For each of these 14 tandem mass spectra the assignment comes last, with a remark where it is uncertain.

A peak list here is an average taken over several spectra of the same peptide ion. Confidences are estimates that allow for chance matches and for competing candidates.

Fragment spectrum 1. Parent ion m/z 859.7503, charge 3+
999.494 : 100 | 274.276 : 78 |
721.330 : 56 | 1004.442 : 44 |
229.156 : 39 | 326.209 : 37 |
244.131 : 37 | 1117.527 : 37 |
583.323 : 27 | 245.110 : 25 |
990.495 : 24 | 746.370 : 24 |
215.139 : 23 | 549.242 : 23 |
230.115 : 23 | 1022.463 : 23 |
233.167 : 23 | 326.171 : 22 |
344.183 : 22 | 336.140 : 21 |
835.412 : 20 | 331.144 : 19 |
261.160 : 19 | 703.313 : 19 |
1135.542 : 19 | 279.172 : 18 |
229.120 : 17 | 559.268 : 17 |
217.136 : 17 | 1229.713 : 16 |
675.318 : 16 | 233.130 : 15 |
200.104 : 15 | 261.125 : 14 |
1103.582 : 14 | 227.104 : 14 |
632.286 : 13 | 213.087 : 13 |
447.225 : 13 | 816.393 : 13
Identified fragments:
| m/z | ion |
|---|---|
| 261.160 | y2-H2O |
| 279.172 | y2 |
| 326.171 | internal ETI-H2O |
| 331.144 | internal MAQ |
| 336.140 | b3 |
| 344.183 | internal ETI |
| 447.225 | internal GFIE |
| 549.242 | internal PEGHQ |
| 999.494 | y9 |
| 1004.442 | b9-H2O |
| 1022.463 | b9 |
| 1117.527 | b10-H2O |
| 1135.542 | b10 |
Match: MGFIEDVETIMAQIPEGHQTALF
Conf.: 60%

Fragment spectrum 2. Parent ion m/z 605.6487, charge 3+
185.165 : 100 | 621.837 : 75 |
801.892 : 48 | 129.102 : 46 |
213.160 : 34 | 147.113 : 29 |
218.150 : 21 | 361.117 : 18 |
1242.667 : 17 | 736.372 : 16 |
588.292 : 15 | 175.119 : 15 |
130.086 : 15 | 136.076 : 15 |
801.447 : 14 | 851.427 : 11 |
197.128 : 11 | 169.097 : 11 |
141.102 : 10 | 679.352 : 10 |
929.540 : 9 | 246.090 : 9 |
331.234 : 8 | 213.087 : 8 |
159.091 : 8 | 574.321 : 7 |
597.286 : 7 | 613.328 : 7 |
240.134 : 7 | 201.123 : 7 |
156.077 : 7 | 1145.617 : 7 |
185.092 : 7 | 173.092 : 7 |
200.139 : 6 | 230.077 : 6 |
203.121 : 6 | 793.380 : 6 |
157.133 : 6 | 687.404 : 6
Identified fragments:
| m/z | ion |
|---|---|
| 129.102 | y1-H2O |
| 130.086 | y1-NH3 |
| 147.113 | y1 |
| 185.092 | internal PS |
| 185.165 | a2 |
| 200.139 | y2-H2O |
| 201.123 | y2-NH3 |
| 213.087 | internal DP |
| 213.160 | b2 |
| 218.150 | y2 |
| 230.077 | internal ND |
| 246.090 | internal MN |
| 331.234 | y3 |
| 361.117 | internal MND |
| 574.321 | y5 |
| 613.328 | y11-NH3(2+) |
| 621.837 | y11(2+) |
| 679.352 | y12(2+) |
| 687.404 | y6 |
| 736.372 | y13(2+) |
| 793.380 | y14-NH3(2+) |
| 801.447 | y7 |
| 801.892 | y14(2+) |
| 851.427 | y15(2+) |
| 929.540 | y8 |
| 1145.617 | y10 |
| 1242.667 | y11 |
Match: LVMNDPSEKNLNELAK
Conf.: 99%
Chemical formula: C77H131N21O27S
Residues whose order the peaks leave open: S7-E8, N12-E13

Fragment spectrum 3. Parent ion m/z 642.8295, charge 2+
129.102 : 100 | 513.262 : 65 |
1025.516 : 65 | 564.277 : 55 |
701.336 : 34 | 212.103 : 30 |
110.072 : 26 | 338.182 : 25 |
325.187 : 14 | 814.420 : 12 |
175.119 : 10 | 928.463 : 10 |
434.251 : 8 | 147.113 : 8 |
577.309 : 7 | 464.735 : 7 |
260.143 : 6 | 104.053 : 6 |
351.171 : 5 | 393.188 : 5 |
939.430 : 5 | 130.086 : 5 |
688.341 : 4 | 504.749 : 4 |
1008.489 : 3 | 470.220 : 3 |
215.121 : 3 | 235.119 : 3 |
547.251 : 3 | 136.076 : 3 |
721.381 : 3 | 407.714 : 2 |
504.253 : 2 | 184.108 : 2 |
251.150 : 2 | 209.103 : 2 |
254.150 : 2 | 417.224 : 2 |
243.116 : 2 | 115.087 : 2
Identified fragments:
| m/z | ion |
|---|---|
| 104.053 | imm. M |
| 110.072 | imm. H |
| 136.076 | imm. Y |
| 175.119 | y1 |
| 184.108 | internal PN-CO |
| 212.103 | internal PN |
| 235.119 | internal HP |
| 243.116 | b2-NH3 |
| 251.150 | internal IH |
| 260.143 | b2 |
| 325.187 | internal PNI |
| 338.182 | y2 |
| 351.171 | y5(2+) |
| 407.714 | y6(2+) |
| 464.735 | y7(2+) |
| 504.253 | y8-H2O(2+) |
| 504.749 | y8-NH3(2+) |
| 513.262 | y8(2+) |
| 547.251 | y4-NH3 |
| 564.277 | y4 |
| 577.309 | y9(2+) |
| 688.341 | internal PNIHPE |
| 701.336 | y5 |
| 721.381 | b6 |
| 814.420 | y6 |
| 928.463 | y7 |
| 1008.489 | y8-NH3 |
| 1025.516 | y8 |
Match: MKPNIHPEYR
Conf.: 99%
Chemical formula: C57H89N17O15S
Residues whose order the peaks leave open: P7-E8

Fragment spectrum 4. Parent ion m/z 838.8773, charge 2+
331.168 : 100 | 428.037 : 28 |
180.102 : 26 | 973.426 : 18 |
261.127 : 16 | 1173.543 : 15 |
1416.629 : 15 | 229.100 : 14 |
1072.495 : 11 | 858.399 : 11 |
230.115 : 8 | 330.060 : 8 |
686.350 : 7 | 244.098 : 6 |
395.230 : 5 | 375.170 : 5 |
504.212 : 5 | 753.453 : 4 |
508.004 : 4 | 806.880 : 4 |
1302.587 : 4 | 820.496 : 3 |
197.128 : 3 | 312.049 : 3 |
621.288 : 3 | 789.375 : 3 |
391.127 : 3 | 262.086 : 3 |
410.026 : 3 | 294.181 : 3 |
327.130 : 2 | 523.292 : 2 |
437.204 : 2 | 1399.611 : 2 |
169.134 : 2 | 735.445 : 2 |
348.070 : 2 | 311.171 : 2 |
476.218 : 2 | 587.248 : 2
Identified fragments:
| m/z | ion |
|---|---|
| 197.128 | b2-CH4SO |
| 261.127 | b2 |
| 294.181 | y2 |
| 311.171 | b3-CH4SO |
| 375.170 | b3 |
| 391.127 | internal M[Oxidation]NE |
| 395.230 | y3 |
| 476.218 | a4 |
| 504.212 | b4 |
| 523.292 | y4 |
| 587.248 | b5-H2O |
| 686.350 | y5 |
| 806.880 | parent-CH4SO(2+) |
| 858.399 | y7 |
| 973.426 | y8 |
| 1072.495 | y9 |
| 1173.543 | y10 |
| 1302.587 | y11 |
| 1399.611 | y12-NH3 |
| 1416.629 | y12 |
Match: LM[Oxidation]NETVDGDYQTFK
Conf.: 99%
Chemical formula: C72H109N17O27S
Residues whose order the peaks leave open: L1-M2, G8-D9, F13-K14

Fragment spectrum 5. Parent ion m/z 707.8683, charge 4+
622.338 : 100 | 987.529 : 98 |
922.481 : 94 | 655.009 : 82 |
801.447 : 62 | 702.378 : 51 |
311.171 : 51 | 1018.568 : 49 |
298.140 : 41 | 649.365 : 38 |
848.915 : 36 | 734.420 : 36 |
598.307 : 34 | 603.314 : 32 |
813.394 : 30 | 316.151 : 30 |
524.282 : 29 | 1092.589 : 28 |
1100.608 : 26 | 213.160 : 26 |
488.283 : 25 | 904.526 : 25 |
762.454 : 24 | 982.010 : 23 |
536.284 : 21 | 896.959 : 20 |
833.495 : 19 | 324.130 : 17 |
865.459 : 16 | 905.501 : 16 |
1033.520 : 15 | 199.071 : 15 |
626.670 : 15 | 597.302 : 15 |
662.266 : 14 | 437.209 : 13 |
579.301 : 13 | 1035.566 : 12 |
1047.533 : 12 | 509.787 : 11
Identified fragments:
| m/z | ion |
|---|---|
| 213.160 | b2 |
| 311.171 | y5(2+) |
| 324.130 | internal ADH |
| 437.209 | internal ADHL |
| 524.282 | y4 |
| 536.284 | b5 |
| 622.338 | b13-NH3(2+) |
| 649.365 | b6 |
| 734.420 | y6 |
| 762.454 | b7 |
| 813.394 | y15(2+) |
| 833.495 | b8 |
| 848.915 | y16(2+) |
| 865.459 | y7 |
| 904.526 | b9 |
| 922.481 | y8 |
| 1035.566 | y9 |
| 1092.589 | y10 |
Match: LVADHLIAAN[Deamidated]LAGHDSHGIGMIPSYVR
Conf.: 99%
Chemical formula: C125H198N36O37S
Residues whose order the peaks leave open: L1-V2, A3-H5, N10-L11, G13-H17, S24-R27

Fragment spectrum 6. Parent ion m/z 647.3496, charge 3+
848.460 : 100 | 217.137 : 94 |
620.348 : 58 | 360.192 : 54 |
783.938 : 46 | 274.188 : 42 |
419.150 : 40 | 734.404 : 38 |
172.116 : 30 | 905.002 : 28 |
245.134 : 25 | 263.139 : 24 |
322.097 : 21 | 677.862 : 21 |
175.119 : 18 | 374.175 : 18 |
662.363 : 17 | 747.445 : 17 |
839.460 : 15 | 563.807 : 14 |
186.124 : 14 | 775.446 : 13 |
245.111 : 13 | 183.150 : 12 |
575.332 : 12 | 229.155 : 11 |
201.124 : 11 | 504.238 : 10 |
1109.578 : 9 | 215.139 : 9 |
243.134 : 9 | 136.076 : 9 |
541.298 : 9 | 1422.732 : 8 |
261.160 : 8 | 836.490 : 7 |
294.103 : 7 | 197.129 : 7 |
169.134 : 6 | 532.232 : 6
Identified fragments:
| m/z | ion |
|---|---|
| 175.119 | y1 |
| 215.139 | internal LE-CO |
| 217.137 | a2 |
| 243.134 | internal LE |
| 245.134 | b2 |
| 274.188 | y2 |
| 374.175 | b3 |
| 563.807 | y9(2+) |
| 620.348 | y10(2+) |
| 677.862 | y11(2+) |
| 734.404 | y12(2+) |
| 783.938 | y13(2+) |
| 839.460 | y14-H2O(2+) |
| 848.460 | y14(2+) |
| 905.002 | y15(2+) |
| 1109.578 | y9-NH3 |
Match: MLEVLDIPREMLPEVR
Conf.: 99%
Chemical formula: C85H146N22O25S2
Residues whose order the peaks leave open: P8-E14

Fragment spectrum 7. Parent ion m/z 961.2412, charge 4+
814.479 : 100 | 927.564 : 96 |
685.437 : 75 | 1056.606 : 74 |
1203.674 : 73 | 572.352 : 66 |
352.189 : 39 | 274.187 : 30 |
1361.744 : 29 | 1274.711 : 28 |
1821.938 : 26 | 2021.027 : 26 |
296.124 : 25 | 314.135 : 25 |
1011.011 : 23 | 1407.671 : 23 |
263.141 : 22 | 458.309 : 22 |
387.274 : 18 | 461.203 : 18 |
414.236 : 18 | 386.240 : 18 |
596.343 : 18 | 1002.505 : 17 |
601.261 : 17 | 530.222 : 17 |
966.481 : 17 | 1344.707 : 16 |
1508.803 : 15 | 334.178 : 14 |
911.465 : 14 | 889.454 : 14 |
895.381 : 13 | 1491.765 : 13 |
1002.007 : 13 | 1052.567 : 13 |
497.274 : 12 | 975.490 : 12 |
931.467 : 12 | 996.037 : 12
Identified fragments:
| m/z | ion |
|---|---|
| 274.187 | y2 |
| 296.124 | internal PSE-H2O |
| 314.135 | internal PSE |
| 386.240 | a4 |
| 387.274 | y3 |
| 414.236 | b4 |
| 458.309 | y4 |
| 461.203 | internal PSEF |
| 497.274 | b5-H2O |
| 572.352 | y5 |
| 596.343 | b6-H2O |
| 685.437 | y6 |
| 814.479 | y7 |
| 889.454 | b18(2+) |
| 927.564 | y8 |
| 931.467 | b19-NH3(2+) |
| 966.481 | b20-H2O(2+) |
| 975.490 | b20(2+) |
| 1002.007 | b21-H2O(2+) |
| 1002.505 | b21-NH3(2+) |
| 1011.011 | b21(2+) |
| 1056.606 | y9 |
| 1203.674 | y10 |
| 1274.711 | y11 |
| 1344.707 | y12-NH3 |
| 1361.744 | y12 |
| 1491.765 | b15 |
| 1508.803 | y13 |
| 1821.938 | y16 |
| 2021.027 | b21 |
Match: LSNVTVGAGMVHEPVSQATAAPSEFSAFELELNALVR
Conf.: 90%
Chemical formula: C169H269N45O55S
Residues whose order the peaks leave open: L1-V4, T5-V15, S16-A18, T19-A20, P22-E24, V36-R37

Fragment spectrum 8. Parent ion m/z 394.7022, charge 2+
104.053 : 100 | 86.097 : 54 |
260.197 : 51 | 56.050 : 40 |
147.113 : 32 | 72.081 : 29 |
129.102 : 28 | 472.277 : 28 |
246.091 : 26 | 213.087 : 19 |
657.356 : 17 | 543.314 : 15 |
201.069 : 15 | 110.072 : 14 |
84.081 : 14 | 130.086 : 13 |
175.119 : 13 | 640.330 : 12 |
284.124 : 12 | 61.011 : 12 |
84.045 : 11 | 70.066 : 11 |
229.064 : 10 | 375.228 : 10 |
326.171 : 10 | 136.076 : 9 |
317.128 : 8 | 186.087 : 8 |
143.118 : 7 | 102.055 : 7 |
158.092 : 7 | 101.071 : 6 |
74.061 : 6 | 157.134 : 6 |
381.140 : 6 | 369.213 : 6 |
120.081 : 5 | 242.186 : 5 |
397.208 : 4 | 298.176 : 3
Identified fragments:
| m/z | ion |
|---|---|
| 70.066 | imm. P |
| 84.081 | imm. K-NH3 |
| 86.097 | imm. L/I |
| 104.053 | imm. M |
| 129.102 | y1-H2O |
| 130.086 | y1-NH3 |
| 147.113 | y1 |
| 158.092 | internal NA-CO |
| 186.087 | internal NA |
| 213.087 | internal PD |
| 229.064 | b2-NH3 |
| 242.186 | y2-H2O |
| 246.091 | b2 |
| 260.197 | y2 |
| 284.124 | internal APD |
| 317.128 | b3 |
| 326.171 | internal PDI |
| 375.228 | y3 |
| 397.208 | internal APDI |
| 472.277 | y4 |
| 543.314 | y5 |
| 640.330 | y6-NH3 |
| 657.356 | y6 |
Match: MNAPDIK
Conf.: 99%
Chemical formula: C33H57N9O11S
Residues whose order the peaks leave open: none

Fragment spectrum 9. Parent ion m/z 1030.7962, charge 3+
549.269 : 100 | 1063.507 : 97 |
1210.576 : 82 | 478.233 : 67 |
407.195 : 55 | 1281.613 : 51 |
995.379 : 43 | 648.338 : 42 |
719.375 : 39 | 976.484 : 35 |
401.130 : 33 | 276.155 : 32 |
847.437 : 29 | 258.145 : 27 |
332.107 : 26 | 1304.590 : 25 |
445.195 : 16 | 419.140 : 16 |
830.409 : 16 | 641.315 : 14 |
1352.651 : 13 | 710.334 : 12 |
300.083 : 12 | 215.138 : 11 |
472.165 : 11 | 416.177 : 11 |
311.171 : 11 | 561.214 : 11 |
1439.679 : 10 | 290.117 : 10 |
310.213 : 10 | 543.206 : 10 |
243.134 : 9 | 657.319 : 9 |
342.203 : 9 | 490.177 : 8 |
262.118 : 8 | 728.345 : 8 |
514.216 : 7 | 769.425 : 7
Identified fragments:
| m/z | ion |
|---|---|
| 215.138 | internal IT |
| 258.145 | y2-H2O |
| 262.118 | a3 |
| 276.155 | y2 |
| 290.117 | b3 |
| 310.213 | internal PVI |
| 311.171 | internal NPV |
| 332.107 | internal TDD |
| 407.195 | y3 |
| 416.177 | internal SEQA |
| 419.140 | b4-H2O |
| 445.195 | internal ITDD |
| 478.233 | y4 |
| 549.269 | y5 |
| 641.315 | y12(2+) |
| 648.338 | y6 |
| 719.375 | y7 |
| 830.409 | y8-NH3 |
| 847.437 | y8 |
| 976.484 | y9 |
| 1063.507 | y10 |
| 1210.576 | y11 |
| 1281.613 | y12 |
| 1352.651 | y13 |
| 1439.679 | y14 |
Match: MGTM[Oxidation]DPTFNPVITDDSAAFSEQAVAAMEK
Conf.: 70%
Not ruled out: M[Oxidation]GTMDPTFNPVITDDSAAFSEQAVAAMEK (25%)
Localization is not certain.

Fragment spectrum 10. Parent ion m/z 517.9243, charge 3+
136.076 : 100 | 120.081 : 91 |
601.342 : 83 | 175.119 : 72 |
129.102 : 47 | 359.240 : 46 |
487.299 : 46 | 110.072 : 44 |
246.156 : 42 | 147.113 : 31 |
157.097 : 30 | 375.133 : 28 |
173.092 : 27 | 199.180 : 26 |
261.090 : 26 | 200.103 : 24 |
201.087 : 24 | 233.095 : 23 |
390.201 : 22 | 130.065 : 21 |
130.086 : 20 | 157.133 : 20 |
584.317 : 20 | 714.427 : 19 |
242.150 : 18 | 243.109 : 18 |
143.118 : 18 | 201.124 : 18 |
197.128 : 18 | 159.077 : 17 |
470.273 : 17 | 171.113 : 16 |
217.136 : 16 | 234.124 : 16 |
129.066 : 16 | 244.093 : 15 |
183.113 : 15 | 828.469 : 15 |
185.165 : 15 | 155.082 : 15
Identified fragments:
| m/z | ion |
|---|---|
| 120.081 | imm. F |
| 175.119 | y1 |
| 233.095 | a2 |
| 242.150 | internal QL |
| 243.109 | internal NQ |
| 244.093 | internal EN |
| 246.156 | y2 |
| 261.090 | b2 |
| 359.240 | y3 |
| 375.133 | b3 |
| 470.273 | y4-NH3 |
| 487.299 | y4 |
| 584.317 | y5-NH3 |
| 601.342 | y5 |
| 714.427 | y6 |
| 828.469 | y7 |
Match: MENFTTNLNQLAR
Conf.: 99%
Chemical formula: C65H106N20O22S
Residues whose order the peaks leave open: M1-E2, F4-T6

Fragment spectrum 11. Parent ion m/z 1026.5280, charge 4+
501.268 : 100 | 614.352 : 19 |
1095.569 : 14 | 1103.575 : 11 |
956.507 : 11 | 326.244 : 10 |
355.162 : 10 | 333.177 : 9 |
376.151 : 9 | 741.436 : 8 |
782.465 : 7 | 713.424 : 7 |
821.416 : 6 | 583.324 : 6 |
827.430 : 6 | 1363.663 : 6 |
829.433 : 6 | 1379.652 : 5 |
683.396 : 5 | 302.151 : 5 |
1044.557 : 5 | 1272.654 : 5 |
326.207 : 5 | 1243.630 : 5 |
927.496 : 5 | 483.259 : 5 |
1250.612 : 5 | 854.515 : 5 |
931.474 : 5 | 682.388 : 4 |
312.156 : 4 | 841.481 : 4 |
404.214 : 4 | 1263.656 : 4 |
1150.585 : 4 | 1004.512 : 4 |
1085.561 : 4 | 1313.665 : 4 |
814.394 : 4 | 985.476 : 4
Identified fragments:
| m/z | ion |
|---|---|
| 326.244 | b3 |
| 333.177 | y3 |
| 355.162 | internal PAAD |
| 376.151 | internal VEM[Oxidation] |
| 404.214 | y4 |
| 483.259 | y5-H2O |
| 501.268 | y5 |
| 614.352 | y6 |
| 713.424 | y7 |
| 741.436 | b8 |
| 841.481 | y8 |
| 854.515 | b9 |
| 956.507 | y9 |
| 1103.575 | y10 |
| 1250.612 | y11 |
| 1263.656 | b25(2+) |
| 1379.652 | y12 |
Match: LLVMGGGIIGLEMGTVYHALGSQIDVVEM[Oxidation]FDQVIPAADK
Conf.: 80%
Not ruled out: LLVMGGGIIGLEM[Oxidation]GTVYHALGSQIDVVEMFDQVIPAADK (10%)
Localization is not certain.

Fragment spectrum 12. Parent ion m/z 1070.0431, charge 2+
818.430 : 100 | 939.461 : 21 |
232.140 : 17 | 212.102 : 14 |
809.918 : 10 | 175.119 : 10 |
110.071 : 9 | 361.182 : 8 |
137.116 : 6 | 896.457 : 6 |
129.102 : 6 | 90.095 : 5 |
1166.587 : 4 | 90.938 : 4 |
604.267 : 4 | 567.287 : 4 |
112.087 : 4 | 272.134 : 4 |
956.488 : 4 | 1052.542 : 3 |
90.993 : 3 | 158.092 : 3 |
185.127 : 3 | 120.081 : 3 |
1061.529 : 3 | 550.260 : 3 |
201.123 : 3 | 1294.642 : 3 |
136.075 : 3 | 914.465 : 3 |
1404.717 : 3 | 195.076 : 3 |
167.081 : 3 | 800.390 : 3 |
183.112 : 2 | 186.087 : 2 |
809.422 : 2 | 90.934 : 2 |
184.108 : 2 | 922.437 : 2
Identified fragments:
| m/z | ion |
|---|---|
| 112.087 | imm. R-NH3 |
| 158.092 | y1-NH3 |
| 175.119 | y1 |
| 183.112 | b2-H2O |
| 184.108 | internal PN-CO |
| 201.123 | b2 |
| 212.102 | internal PN |
| 232.140 | y2 |
| 361.182 | y3 |
| 567.287 | internal PNLQN |
| 604.267 | y5 |
| 809.422 | y14-H2O(2+) |
| 809.918 | y14-NH3(2+) |
| 818.430 | y14(2+) |
| 1061.529 | parent-NH3(2+) |
| 1294.642 | y11-NH3 |
Match: LSSTDPNLQNIPVRNEEGR
Conf.: 90%
Chemical formula: C88H147N29O33
Residues whose order the peaks leave open: L1-S2, S3-D5, P6-R14, N15-E16

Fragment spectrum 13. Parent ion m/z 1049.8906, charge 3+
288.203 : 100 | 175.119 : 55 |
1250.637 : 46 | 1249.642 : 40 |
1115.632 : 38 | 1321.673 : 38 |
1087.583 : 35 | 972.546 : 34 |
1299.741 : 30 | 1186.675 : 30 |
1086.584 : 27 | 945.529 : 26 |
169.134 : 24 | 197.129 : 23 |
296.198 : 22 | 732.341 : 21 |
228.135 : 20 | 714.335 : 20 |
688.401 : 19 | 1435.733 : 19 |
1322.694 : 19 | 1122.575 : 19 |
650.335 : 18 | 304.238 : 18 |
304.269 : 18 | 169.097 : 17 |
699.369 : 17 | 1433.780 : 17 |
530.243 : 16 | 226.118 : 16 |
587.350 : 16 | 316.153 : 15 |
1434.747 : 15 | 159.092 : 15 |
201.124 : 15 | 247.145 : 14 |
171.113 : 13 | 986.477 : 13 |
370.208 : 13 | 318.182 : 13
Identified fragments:
| m/z | ion |
|---|---|
| 169.134 | internal PV-CO |
| 175.119 | y1 |
| 197.129 | internal PV |
| 201.124 | b2 |
| 228.135 | internal NL |
| 247.145 | internal VF |
| 288.203 | y2 |
| 296.198 | internal PVV |
| 316.153 | b3 |
| 318.182 | internal VFA |
| 370.208 | internal VVNG |
| 530.243 | b5 |
| 587.350 | y5 |
| 688.401 | y6 |
| 714.335 | b7-H2O |
| 732.341 | b7 |
| 972.546 | y9 |
| 1087.583 | y10 |
| 1250.637 | y11 |
| 1321.673 | y12 |
| 1322.694 | y12+i |
| 1434.747 | y13 |
| 1435.733 | y13+i |
Match: LSDVDTTPVVVNGVVFALAYN[Deamidated]GNLTALDLR
Conf.: 85%
Chemical formula: C141H227N35O46
Residues whose order the peaks leave open: L1-S2, V4-D5, P8-A17, G22-L24, A26-D28

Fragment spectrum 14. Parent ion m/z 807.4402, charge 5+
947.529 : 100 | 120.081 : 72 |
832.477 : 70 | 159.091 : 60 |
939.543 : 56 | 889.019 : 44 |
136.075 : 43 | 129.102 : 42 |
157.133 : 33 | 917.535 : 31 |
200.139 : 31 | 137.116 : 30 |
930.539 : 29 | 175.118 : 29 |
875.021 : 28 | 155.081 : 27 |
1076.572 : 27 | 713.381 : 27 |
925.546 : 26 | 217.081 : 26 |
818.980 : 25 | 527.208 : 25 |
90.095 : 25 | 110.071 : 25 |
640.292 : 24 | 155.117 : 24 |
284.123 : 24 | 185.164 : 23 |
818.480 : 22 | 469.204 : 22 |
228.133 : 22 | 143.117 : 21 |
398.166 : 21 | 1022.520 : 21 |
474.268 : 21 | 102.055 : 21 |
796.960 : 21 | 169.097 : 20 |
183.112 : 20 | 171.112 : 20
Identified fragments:
| m/z | ion |
|---|---|
| 102.055 | imm. E |
| 120.081 | imm. F |
| 175.118 | y1 |
| 185.164 | a2 |
| 284.123 | internal PGE |
| 398.166 | internal PGEN |
| 469.204 | internal PGENA |
| 474.268 | y8(2+) |
| 796.960 | b14(2+) |
| 832.477 | b15(2+) |
| 889.019 | b16(2+) |
| 939.543 | b17(2+) |
| 947.529 | y8 |
| 1076.572 | y9 |
Match: LVNERPATTLRDLLAITPGENAVNIADVEPASELFKR
Conf.: 60%

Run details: The sample analysed here came from Escherichia coli. MS2 fragmentation method: HCD.